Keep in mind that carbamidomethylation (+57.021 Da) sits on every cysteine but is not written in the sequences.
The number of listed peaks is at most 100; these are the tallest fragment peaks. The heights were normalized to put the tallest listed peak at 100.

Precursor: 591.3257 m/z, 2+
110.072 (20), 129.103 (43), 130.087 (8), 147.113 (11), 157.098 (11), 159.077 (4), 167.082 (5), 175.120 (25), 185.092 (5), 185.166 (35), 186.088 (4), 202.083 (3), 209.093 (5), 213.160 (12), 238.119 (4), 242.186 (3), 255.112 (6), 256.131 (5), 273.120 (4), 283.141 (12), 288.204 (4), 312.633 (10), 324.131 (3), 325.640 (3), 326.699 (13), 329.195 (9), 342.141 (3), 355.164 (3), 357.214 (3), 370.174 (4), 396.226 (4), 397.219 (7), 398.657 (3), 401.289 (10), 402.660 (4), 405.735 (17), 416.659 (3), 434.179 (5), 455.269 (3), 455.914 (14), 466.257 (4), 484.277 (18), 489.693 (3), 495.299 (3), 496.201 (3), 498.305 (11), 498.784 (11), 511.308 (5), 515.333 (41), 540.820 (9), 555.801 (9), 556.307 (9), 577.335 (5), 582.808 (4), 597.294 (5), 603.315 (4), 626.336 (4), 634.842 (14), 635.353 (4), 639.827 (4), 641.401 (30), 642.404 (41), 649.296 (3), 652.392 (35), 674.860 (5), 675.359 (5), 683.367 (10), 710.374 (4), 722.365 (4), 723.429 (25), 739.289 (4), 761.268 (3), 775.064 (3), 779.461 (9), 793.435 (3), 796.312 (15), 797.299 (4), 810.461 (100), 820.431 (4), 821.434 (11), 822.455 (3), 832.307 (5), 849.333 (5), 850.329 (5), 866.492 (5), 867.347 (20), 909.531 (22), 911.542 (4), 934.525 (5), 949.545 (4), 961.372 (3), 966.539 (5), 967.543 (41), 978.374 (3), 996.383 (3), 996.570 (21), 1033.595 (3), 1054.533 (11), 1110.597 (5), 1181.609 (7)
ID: ANSVSAHNLLR (99%)
PTMs: none | Chemical formula: C49H84N18O16 | Calculated monoisotopic mass: 1180.6313 Da | Precursor mass error: +4.7 ppm | Order not fixed by the main ion series: none
Marked peaks: 175.120 (y1 +R); 288.204 (y2 +L); 401.289 (y3 +L); 515.333 (y4 +N); 652.392 (y5 +H); 326.699 (y5++); 723.429 (y6 +A); 810.461 (y7 +S); 405.735 (y7++); 909.531 (y8 +V); 455.269 (y8++); 996.570 (y9 +S); 498.784 (y9++); 1110.597 (y10 +N); 555.801 (y10++); 186.088 (b2 +AN); 273.120 (b3 +S); 498.305 (y4-NH3); 793.435 (y7-NH3); 397.219 (y7-NH3++); 255.112 (b3-H2O); 355.164 (b4-NH3); 582.808 (p-NH3++); 159.077 (internal SA); 202.083 (internal NS); 110.072 (imm(H)); 556.307 (y10++ M+1)

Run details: The sample derives from Homo sapiens. For these spectra the fragmentation method was HCD.